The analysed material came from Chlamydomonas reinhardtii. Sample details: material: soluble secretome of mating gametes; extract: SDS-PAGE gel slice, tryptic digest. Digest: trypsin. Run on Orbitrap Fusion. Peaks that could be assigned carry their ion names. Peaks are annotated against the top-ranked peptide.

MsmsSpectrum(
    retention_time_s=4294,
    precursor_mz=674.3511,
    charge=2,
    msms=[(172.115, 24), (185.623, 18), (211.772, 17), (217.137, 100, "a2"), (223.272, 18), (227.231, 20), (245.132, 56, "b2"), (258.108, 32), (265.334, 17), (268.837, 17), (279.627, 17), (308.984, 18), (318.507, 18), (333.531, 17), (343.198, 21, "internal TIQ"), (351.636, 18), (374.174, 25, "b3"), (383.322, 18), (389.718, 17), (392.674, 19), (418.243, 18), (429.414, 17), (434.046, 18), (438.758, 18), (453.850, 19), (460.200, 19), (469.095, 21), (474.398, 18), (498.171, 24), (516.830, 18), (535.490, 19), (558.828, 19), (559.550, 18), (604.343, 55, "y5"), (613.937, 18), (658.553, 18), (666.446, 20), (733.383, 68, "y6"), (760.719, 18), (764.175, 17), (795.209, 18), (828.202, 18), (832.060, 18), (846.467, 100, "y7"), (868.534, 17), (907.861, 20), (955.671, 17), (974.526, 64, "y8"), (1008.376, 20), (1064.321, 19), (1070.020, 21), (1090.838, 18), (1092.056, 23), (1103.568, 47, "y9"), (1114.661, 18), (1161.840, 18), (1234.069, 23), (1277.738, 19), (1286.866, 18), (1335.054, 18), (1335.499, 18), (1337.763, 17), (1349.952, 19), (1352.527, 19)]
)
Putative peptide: MLEQLETIQSR - firm, 99%
Formula: C56H98N16O20S; Calculated mass: 1346.6864 Da; Precursor mass error: +0.9 ppm; Intensity explained: 34%; Bond coverage: 5 of 10; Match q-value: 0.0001; Protein: Corrinoid adenosyltransferase MMAB (CHLRE_01g005850v5, A0A2K3E513); Location: 53-63; Order not fixed by the main ion series: M1-L2, T7-R11